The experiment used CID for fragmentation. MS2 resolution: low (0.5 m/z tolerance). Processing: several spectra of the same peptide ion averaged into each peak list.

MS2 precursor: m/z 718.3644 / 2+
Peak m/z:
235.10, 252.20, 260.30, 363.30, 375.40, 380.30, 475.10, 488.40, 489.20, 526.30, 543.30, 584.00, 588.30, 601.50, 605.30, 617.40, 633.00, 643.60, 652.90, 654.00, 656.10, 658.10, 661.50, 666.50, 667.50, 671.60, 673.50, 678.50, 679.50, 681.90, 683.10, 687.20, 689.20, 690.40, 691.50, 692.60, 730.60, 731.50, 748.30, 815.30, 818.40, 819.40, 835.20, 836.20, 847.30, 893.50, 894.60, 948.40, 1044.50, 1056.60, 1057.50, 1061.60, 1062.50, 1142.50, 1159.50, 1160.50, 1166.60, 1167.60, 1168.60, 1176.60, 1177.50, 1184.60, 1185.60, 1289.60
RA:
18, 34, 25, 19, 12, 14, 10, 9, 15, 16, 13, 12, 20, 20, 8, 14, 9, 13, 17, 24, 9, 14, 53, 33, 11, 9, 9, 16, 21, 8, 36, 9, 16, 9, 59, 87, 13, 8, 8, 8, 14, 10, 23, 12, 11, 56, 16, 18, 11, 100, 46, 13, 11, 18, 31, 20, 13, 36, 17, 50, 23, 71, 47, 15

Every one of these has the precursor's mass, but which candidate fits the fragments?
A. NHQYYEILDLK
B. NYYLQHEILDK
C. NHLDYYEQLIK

(A)

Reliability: very strong
Annotated peaks: 235.10 = b2-NH3, 252.20 = b2, 260.30 = y2, 363.30 = b3-NH3, 375.40 = y3, 380.30 = b3, 488.40 = y4, 526.30 = b4-NH3, 543.30 = b4, 601.50 = y5, 661.50 = y10^2, 730.60 = y6, 818.40 = b6-NH3, 835.20 = b6, 836.20 = b6 13C, 893.50 = y7, 894.60 = y7 13C, 948.40 = b7, 1044.50 = b8-NH3, 1056.60 = y8, 1057.50 = y8 13C, 1061.60 = b8, 1166.60 = y9-H2O, 1176.60 = b9, 1177.50 = b9 13C, 1184.60 = y9, 1185.60 = y9 13C, 1289.60 = b10